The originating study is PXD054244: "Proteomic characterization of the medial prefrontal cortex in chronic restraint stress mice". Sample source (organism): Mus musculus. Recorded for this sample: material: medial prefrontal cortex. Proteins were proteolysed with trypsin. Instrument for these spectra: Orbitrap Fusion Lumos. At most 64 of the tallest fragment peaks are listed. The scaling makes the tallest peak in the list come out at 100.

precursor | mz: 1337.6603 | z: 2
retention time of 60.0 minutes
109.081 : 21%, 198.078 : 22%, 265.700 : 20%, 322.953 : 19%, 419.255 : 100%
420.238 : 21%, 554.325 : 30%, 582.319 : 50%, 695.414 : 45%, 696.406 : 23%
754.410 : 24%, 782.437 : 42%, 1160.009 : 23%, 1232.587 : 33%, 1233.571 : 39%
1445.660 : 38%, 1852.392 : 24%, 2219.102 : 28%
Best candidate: [TMTpro]-NYLSYLTAPDYSAFETDIMR (tentative)
Peak identities:
419.255 → b1
582.319 → b2
695.414 → b3
782.437 → b4
554.325 → a2